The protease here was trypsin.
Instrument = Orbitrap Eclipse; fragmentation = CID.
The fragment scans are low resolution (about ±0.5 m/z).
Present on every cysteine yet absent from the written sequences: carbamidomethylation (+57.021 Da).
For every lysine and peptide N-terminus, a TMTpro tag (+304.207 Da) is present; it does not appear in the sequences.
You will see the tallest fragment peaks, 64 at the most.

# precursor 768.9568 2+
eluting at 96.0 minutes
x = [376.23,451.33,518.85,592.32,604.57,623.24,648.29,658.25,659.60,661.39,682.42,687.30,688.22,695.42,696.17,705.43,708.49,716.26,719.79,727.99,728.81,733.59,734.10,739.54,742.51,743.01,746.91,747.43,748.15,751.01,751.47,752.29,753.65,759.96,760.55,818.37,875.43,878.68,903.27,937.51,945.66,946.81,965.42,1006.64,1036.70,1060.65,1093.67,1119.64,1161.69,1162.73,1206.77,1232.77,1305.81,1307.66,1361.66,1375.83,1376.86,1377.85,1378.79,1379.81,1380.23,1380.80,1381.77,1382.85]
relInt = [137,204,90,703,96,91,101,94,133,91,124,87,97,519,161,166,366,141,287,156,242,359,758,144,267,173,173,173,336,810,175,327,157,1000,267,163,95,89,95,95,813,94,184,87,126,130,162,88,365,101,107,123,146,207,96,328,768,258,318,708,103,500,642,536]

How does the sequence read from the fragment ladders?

In neutral form, the 2+ precursor at m/z 768.9568 has a mass of 1535.899 Da.

Series: y; read from: C-terminus; start: water plus a proton (19.018):
y? 945.66: +926.64 = a gap that this step does not resolve
y? 1060.65: +114.99 = D
y? 1161.69: +101.04 = T
Gap between the last y ion and the whole peptide (MH+): 375.22 = A with the terminal +304.21

b series, read from the N-terminus, starting from a proton (1.007):
b1 376.23: +375.22 = A with the terminal +304.21
b3 592.32: +216.09 = a gap that could be D + T, or E + S
b4 705.43: +113.11 = L/I
b5 818.37: +112.94 = L/I
b6 965.42: +147.05 = F
b7 1036.70: +71.28 = A
b8 1093.67: +56.97 = G
b9 1206.77: +113.10 = L/I
b10 1305.81: +99.04 = V
From the last b ion to the whole peptide (MH+ - H2O): 213.09 = a gap that could be G + R, or N + V

From these steps alone: ATDLLFAGLV<gap 213.09>. Any L could be I.

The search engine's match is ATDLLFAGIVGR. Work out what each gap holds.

Gap 213.09 -> GR (213.123)
Total: 1535.900 Da calculated, 1535.899 Da from the precursor.

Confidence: 99%
Peak assignments:
b1: 376.23
b3: 592.32
b4-18: 687.30
b4: 705.43
p-18^2: 759.96
b5: 818.37
y9: 945.66
y9 iso1: 946.81
b6: 965.42
b7: 1036.70
y10: 1060.65
b8: 1093.67
y11: 1161.69
y11 iso1: 1162.73
b9: 1206.77
b10: 1305.81